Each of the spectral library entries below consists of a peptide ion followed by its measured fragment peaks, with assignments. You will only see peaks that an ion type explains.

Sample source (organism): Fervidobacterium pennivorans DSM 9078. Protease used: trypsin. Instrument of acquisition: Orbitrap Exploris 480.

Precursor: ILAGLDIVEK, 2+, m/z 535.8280
"129.0653","2" int. AG
"129.1025","21" y1-18
"130.0865","5" y1-17
"143.1182","5" int. GL-28
"147.1132","12" y1
"157.1339","9" int. LA-28
"171.1134","4" int. GL
"185.1289","7" int. LA
"185.1649","3" int. IV-28
"199.1809","100" a2
"201.1237","8" int. LD-28
"213.1614","2" int. IV
"227.1761","41" b2
"229.1189","9" int. LD
"242.1499","4" int. LAG
"258.1448","7" y2-18
"276.1557","10" y2
"286.1405","8" int. GLD
"298.2135","3" b3
"327.2389","2" a4
"328.1858","3" int. DIV
"342.2022","2" int. LDI
"355.2390","1" b4
"357.1769","21" int. AGLD
"375.2242","20" y3
"399.2243","6" int. GLDI
"488.3082","10" y4
"555.3508","1" a6
"583.3448","2" b6
"603.3361","8" y5
"716.4208","4" y6
"773.4426","24" y7
"826.4680","1" y8-18
"844.4792","79" y8
"957.5630","20" y9
Est. probability: 99%

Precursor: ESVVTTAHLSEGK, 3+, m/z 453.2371
"129.1020","92" y1-18
"130.0862","42" y1-17
"147.1125","35" y1
"186.1243","11" y2-18
"187.1082","26" y2-17
"189.0868","22" a2
"199.0711","42" b2-18
"204.1341","78" y2
"217.0824","12" b2
"298.1387","21" b3-18
"310.1513","12" int. TAH
"322.1888","8" int. AHL
"333.1801","8" y3
"335.6811","41" y6^2
"371.1993","31" y7^2
"411.1994","14" int. TTAH
"412.7140","19" y8-18^2
"420.2085","45" y4
"421.7188","42" y8^2
"463.2446","10" y9-18^2
"472.2463","100" y9^2
"512.7767","12" y10-18^2
"513.2706","10" b10^2
"521.7823","35" y10^2
"533.2936","53" y5
"670.3477","53" y6
"741.3858","60" y7
"842.4339","50" y8
"943.4833","42" y9
Est. probability: 99%

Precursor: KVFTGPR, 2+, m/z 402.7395
"120.0807","11" immonium F
"158.0925","8" y1-17
"175.1188","26" y1
"200.1747","3" a2
"210.1593","4" b2-18
"211.1442","6" b2-17
"228.1712","4" b2
"255.1454","4" y2-17
"272.1705","2" y2
"289.1617","5" y5^2
"312.1646","8" y3-17
"329.1927","7" y3
"393.7302","3" prec-18^2
"394.2264","9" prec-17^2
"413.2143","4" y4-17
"430.2404","17" y4
"559.3014","3" y5-18
"560.2867","4" y5-17
"577.3090","100" y5
"676.3766","56" y6
Est. probability: 99%